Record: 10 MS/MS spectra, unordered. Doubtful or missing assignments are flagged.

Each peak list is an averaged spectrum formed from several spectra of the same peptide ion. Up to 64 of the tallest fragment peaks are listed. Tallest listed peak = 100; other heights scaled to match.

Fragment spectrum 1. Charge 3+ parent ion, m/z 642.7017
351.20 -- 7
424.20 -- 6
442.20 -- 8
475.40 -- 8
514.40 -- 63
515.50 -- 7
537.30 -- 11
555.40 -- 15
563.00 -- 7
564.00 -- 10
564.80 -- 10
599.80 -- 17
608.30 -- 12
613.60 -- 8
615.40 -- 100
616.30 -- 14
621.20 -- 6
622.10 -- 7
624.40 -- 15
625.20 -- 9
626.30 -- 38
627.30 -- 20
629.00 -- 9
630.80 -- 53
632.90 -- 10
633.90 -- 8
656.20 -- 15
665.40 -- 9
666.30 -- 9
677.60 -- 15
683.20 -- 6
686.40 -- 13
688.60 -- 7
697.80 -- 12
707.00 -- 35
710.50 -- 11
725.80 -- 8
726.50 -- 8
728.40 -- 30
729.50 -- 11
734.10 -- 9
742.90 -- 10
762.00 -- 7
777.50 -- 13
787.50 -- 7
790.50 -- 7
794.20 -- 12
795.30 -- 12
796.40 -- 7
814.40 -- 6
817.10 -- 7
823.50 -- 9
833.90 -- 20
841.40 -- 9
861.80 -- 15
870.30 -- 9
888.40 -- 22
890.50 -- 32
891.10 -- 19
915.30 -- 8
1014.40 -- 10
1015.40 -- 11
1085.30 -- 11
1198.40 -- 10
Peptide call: SVAALLAGTTEAILTPLER
Estimated confidence: high, 99%
Chemical formula: C85H148N22O28
Stretches of unproven order: S1-L5, G8-E11, P16-R19
Peak identities: 615.40 -> y5, 514.40 -> y4, 626.30 -> b7, 707.00 -> b15++, 728.40 -> y6, 627.30 -> b7 iso1, 599.80 -> b13++, 555.40 -> b6, 677.60 -> y13-H2O++, 616.30 -> y5 iso1, 686.40 -> y13++, 710.50 -> y6-H2O, 537.30 -> b6-H2O, 729.50 -> y6 iso1, 1014.40 -> b11, 742.90 -> y14++, 665.40 -> b8-H2O, 823.50 -> y7-H2O, 841.40 -> y7, 442.20 -> b5, 790.50 -> y15-H2O++, 515.50 -> y4 iso1, 563.00 -> y10-H2O++, 424.20 -> b5-H2O

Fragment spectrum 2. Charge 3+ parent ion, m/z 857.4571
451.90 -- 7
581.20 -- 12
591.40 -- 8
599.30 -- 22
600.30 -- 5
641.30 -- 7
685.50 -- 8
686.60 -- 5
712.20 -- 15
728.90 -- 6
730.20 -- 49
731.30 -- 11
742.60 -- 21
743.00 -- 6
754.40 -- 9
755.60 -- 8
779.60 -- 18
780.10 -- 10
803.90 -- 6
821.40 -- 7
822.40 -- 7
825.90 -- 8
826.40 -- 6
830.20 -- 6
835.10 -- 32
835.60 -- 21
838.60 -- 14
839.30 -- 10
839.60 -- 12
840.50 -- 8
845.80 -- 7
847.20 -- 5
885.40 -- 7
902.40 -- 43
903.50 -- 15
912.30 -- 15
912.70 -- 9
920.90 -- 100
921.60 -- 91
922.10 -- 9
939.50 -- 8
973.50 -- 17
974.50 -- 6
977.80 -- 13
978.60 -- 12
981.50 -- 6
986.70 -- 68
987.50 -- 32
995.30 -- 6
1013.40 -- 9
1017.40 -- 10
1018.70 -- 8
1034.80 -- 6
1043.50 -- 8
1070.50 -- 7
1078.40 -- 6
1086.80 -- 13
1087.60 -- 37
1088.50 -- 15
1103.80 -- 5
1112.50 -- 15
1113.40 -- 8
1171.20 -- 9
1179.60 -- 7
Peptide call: VIDASIMPSVVSGNLNAPTIMIAEK
Estimated confidence: high, 99%
Chemical formula: C112H192N28O36S2
Stretches of unproven order: V1-I2, D3-A4, S5-I6, P8-V10, S12-L15, P18-K25
Peak identities: 920.90 -> y18++, 986.70 -> y19++, 730.20 -> y14++ or b7, 902.40 -> y8, 1087.60 -> y10, 835.10 -> b17++, 599.30 -> b6, 742.60 -> b15++, 779.60 -> y15++, 973.50 -> y9, 1112.50 -> b11, 1088.50 -> y10 iso1, 903.50 -> y8 iso1, 1086.80 -> y21++, 581.20 -> b6-H2O, 1013.40 -> b10, 591.40 -> y5 or b12-H2O++, 825.90 -> b17-H2O++, 1113.40 -> b11 iso1, 885.40 -> y8-NH3, 1070.50 -> y10-NH3, 1179.60 -> y23++, 981.50 -> b20-H2O++, 974.50 -> y9 iso1

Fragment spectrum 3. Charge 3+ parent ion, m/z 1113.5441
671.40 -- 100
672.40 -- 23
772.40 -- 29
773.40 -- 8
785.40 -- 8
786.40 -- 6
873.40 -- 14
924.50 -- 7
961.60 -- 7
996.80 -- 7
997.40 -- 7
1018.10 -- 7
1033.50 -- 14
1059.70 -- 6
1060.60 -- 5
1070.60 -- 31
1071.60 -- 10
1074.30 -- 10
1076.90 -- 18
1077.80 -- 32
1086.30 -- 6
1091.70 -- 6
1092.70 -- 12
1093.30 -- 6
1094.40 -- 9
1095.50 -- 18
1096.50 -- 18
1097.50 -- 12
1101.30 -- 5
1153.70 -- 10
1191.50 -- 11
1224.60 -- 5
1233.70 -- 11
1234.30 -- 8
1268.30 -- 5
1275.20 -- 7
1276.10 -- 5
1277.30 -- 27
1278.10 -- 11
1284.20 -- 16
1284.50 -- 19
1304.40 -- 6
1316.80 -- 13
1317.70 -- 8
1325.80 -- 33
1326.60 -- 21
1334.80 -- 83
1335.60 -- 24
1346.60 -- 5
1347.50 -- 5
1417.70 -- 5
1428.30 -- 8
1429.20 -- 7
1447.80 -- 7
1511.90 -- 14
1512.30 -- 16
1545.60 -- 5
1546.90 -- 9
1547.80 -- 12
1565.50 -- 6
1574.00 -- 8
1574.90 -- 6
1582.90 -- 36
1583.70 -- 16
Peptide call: SAVLISSKPGC[+57.0215]FVAGADINM[+15.9949]LASC[+57.0215]TTPQEAAR
Estimated confidence: fairly high, 90%
Chemical formula: C140H232N40O48S3
Stretches of unproven order: S1-I5, S6-K8, P9-V13, G15-M20, A22-S23, P27-E29
Peak identities: 671.40 -> y6, 1334.80 -> b26++, 1582.90 -> b31++, 1325.80 -> b26-H2O++, 772.40 -> y7, 1277.30 -> y24++, 672.40 -> y6 iso1, 1284.50 -> b25++, 1033.50 -> y9, 873.40 -> y8, 1511.90 -> b29++, 1191.50 -> y11, 1233.70 -> b24++, 1153.70 -> b23++, 1428.30 -> y27++, 961.60 -> y18++, 1018.10 -> b20++, 1275.20 -> b25-H2O++, 1347.50 -> b13 iso1, 1417.70 -> b14, 1346.60 -> b13

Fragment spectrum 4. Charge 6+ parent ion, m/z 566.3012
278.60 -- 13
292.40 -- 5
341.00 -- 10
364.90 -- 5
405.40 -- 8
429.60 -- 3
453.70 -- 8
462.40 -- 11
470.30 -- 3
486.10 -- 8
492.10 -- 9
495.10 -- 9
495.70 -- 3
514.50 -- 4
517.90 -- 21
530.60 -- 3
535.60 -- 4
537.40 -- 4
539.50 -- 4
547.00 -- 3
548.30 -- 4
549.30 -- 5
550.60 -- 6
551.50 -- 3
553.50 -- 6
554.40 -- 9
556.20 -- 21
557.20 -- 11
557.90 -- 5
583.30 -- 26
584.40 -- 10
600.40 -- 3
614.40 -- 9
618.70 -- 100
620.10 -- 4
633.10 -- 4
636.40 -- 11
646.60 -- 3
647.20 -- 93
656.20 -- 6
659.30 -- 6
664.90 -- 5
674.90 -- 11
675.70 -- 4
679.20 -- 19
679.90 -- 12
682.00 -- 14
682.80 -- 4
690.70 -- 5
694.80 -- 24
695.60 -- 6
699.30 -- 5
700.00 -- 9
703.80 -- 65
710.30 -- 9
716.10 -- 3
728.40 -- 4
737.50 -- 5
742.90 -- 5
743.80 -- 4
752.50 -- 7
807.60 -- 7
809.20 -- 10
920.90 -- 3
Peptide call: TDRPLPENPYHSRPRPEPSPVIEGDLKPAK
Estimated confidence: fairly high, 90%
Chemical formula: C150H238N44O46
Stretches of unproven order: T1-L5, P6-E7, P9-E23, G24-D25, L26-K30
Peak identities: 583.30 -> b5, 556.20 -> y5, 278.60 -> y5++, 462.40 -> b8++, 557.20 -> y5 iso1, 584.40 -> b5 iso1, 809.20 -> b7, 710.30 -> y7-H2O, 728.40 -> y7

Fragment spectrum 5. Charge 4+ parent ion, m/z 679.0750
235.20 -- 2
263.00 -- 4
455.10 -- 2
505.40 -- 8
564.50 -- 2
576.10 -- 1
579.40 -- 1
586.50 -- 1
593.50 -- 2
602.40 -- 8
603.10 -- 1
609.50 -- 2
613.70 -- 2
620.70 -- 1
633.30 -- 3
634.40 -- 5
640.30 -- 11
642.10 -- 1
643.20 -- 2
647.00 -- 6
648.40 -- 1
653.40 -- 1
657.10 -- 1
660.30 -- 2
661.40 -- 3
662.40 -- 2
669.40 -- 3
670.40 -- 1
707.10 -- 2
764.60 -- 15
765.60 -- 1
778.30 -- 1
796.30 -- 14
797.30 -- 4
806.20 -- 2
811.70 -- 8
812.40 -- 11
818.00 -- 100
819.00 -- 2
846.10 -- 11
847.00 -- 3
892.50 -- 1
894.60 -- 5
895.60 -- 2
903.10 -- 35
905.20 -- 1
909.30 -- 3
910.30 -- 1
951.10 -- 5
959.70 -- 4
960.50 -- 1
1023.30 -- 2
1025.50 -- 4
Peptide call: VYPDTGYINYDQLEENASLFHPK
Estimated confidence: fairly high, 90%
Chemical formula: C124H177N29O40
Stretches of unproven order: V1-Y2, P3-G6, D11-K23
Peak identities: 818.00 -> y21+++, 903.10 -> y15++, 764.60 -> y13++, 796.30 -> b7, 846.10 -> y14++, 640.30 -> y16+++, 602.40 -> y15+++, 797.30 -> b7 iso1, 959.70 -> y16++, 263.00 -> b2, 1025.50 -> y9-NH3, 633.30 -> b6, 909.30 -> b8, 235.20 -> a2, 910.30 -> b8 iso1

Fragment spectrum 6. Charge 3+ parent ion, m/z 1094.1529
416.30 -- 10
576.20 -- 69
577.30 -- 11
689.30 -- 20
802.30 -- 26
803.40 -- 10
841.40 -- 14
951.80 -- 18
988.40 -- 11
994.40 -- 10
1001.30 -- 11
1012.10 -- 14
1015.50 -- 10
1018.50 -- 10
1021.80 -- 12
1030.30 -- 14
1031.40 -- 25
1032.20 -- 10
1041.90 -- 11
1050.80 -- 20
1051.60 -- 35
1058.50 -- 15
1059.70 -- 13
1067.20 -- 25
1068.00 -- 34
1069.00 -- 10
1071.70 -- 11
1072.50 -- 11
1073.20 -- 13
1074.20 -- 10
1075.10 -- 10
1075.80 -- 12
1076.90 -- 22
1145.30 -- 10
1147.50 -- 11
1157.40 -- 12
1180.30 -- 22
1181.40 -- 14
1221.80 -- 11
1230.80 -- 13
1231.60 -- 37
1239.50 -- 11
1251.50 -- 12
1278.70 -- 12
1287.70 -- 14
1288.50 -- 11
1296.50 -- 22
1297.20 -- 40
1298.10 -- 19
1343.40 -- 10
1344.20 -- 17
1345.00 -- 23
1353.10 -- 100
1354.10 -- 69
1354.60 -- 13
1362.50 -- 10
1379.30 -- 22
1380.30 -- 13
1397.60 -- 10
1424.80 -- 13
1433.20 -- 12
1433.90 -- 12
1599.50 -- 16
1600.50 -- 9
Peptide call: NYDGDVQSDSVAQGYGSLGM[+15.9949]MTSVLIC[+57.0215]PDGK
Estimated confidence: low, 55%
Other candidates: NYDGDVQSDSVAQGYGSLGMM[+15.9949]TSVLIC[+57.0215]PDGK, very low, 35%
Peak identities, assuming the first: 1353.10 -> b26++, 576.20 -> y5, 802.30 -> y7, 1180.30 -> b11, 1296.50 -> b25++, 1379.30 -> b13, 689.30 -> y6, 1050.80 -> y20++, 951.80 -> y18++, 1344.20 -> b26-H2O++, 1599.50 -> b15, 841.40 -> y16++, 1181.40 -> b11 iso1, 1380.30 -> b13 iso1, 1433.20 -> b27++, 1251.50 -> b12, 1021.80 -> b20-H2O++, 988.40 -> y9, 577.30 -> y5 iso1, 1072.50 -> y10-NH3, 1362.50 -> b13-NH3, 416.30 -> y4, 1015.50 -> y19++, 803.40 -> y7 iso1, 994.40 -> b9, 1600.50 -> b15 iso1

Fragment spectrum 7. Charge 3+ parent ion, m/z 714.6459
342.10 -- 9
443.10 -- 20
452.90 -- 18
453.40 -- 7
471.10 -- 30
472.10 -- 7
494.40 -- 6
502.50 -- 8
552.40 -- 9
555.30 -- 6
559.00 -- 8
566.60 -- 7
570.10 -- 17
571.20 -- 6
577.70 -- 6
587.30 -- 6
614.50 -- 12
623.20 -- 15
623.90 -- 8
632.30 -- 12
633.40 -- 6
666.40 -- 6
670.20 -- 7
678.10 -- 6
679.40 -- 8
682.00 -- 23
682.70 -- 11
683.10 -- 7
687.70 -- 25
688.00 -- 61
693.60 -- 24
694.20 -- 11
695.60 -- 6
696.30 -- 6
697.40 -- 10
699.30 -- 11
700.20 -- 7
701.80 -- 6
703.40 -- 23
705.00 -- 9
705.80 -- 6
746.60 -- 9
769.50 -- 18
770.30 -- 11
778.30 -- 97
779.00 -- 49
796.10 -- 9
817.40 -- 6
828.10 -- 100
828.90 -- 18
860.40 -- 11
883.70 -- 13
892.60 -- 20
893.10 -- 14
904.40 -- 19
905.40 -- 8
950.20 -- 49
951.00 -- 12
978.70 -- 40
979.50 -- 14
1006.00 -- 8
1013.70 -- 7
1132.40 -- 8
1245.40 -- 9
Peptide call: WGDEVEYM[+15.9949]LVSFDHENR
Estimated confidence: high, 99%
Chemical formula: C94H132N24O32S
Stretches of unproven order: E6-Y7, H14-R17
Peak identities: 828.10 -> y13++, 778.30 -> y12++, 950.20 -> y15++, 978.70 -> y16++, 892.60 -> y14++, 904.40 -> y7, 452.90 -> y7++, 769.50 -> y12-H2O++, 632.30 -> y10++, 552.40 -> y13+++, 705.00 -> y11-H2O++, 559.00 -> y9++, 905.40 -> y7 iso1, 502.50 -> y8++, 670.20 -> y5, 555.30 -> y4, 587.30 -> b5, 817.40 -> y6

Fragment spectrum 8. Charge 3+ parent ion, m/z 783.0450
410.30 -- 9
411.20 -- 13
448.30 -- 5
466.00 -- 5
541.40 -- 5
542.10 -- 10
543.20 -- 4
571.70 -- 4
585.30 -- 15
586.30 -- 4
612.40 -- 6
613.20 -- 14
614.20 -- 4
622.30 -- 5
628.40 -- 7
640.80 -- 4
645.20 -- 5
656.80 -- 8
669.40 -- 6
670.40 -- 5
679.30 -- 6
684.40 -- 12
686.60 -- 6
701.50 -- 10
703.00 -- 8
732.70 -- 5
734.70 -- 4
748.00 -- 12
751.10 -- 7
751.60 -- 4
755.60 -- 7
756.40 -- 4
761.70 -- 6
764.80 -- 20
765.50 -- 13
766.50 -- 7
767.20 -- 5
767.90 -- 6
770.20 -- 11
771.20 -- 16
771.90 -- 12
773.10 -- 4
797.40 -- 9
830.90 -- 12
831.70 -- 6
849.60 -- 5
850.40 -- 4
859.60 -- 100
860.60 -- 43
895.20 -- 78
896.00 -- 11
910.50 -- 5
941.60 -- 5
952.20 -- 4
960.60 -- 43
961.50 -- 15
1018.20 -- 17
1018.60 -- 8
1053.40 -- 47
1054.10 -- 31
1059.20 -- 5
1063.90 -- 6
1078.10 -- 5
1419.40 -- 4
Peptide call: QIADMAGC[+57.0215]ETTTSAIIVHC[+57.0215]LR
Estimated confidence: high, 99%
Chemical formula: C96H163N29O33S3
Stretches of unproven order: Q1-I2, T10-A14, C19-R21
Peak identities: 859.60 -> y15++, 895.20 -> y16++, 1053.40 -> y19++, 960.60 -> y17++, 1018.20 -> y18++, 585.30 -> y4, 613.20 -> b6-NH3, 411.20 -> b4-NH3, 684.40 -> y5, 830.90 -> y14++, 542.10 -> b5-NH3, 410.30 -> b4-H2O, 797.40 -> y6, 703.00 -> y19+++, 751.10 -> y13++, 669.40 -> b7-H2O, 686.60 -> y12++, 448.30 -> y3, 910.50 -> y7, 543.20 -> b5-NH3 iso1, 586.30 -> y4 iso1, 614.20 -> b6-NH3 iso1

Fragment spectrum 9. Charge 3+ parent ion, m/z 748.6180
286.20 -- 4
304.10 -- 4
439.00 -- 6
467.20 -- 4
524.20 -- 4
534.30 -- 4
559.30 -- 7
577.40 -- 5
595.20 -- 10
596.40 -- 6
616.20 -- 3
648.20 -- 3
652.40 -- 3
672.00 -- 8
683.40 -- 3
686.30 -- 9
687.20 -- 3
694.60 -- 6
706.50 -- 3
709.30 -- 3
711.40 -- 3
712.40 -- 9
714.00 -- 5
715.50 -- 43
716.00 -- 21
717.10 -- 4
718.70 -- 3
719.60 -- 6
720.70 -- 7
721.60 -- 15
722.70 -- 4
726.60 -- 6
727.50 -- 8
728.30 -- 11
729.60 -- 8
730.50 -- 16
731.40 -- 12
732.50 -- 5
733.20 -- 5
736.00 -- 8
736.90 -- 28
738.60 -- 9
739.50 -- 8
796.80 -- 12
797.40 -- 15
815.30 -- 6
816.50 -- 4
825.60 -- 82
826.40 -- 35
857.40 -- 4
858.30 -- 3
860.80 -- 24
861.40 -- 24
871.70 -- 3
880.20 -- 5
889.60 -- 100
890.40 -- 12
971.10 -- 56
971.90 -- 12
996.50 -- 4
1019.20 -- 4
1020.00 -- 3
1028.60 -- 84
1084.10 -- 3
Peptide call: STDYGAGYSC[+57.0215]DSDM[+15.9949]HGWYR
Estimated confidence: high, 99%
Chemical formula: C94H126N26O35S2
Stretches of unproven order: S1-T2, G5-A6, C10-R19
Peak identities: 889.60 -> y15++, 1028.60 -> y17++, 825.60 -> y13++, 971.10 -> y16++, 715.50 -> y11++, 860.80 -> b16++ or y14++, 796.80 -> y12++, 595.20 -> b6, 686.30 -> y17+++, 672.00 -> y10++, 815.30 -> b8, 467.20 -> b4, 304.10 -> b3, 286.20 -> b3-H2O, 652.40 -> b7

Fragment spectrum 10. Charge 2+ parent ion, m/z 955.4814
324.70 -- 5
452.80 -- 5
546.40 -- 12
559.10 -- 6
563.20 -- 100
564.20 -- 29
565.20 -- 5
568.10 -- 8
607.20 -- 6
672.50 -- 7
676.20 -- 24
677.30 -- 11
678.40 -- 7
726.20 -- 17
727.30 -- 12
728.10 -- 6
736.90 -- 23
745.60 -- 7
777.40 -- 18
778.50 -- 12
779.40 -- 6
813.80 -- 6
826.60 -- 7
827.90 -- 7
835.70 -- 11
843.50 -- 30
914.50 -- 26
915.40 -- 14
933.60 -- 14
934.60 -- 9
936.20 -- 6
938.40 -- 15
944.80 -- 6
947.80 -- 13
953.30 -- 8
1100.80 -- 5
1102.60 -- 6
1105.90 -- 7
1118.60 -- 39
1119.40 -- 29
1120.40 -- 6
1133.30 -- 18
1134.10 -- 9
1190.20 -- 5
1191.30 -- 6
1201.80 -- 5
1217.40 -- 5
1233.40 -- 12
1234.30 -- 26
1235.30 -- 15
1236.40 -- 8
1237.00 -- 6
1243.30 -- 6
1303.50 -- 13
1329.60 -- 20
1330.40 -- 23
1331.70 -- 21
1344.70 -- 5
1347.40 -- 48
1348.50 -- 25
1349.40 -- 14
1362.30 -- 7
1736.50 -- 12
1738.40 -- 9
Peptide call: Q[-17.0265]LPVQQDGFHTLPYQR
Estimated confidence: high, 99%
Chemical formula: C87H128N24O25
Stretches of unproven order: Q1-L2, P3-Q6, G8-F9, P13-R16
Peak identities: 563.20 -> y4, 1347.40 -> b12, 1118.60 -> y9, 843.50 -> y14++, 1119.40 -> y9 iso1, 564.20 -> y4 iso1, 1234.30 -> b11, 914.50 -> y7, 1348.50 -> b12 iso1, 676.20 -> y5, 1330.40 -> b12-NH3, 1329.60 -> b12-H2O, 777.40 -> y6, 1133.30 -> b10, 1235.30 -> b11 iso1, 915.40 -> y7 iso1, 1233.40 -> y10, 778.50 -> y6 iso1, 1217.40 -> b11-NH3

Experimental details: Taxon: Rattus norvegicus. Spectra were acquired by CID fragmentation. Fragment masses are of low resolution, good to about 0.5 m/z.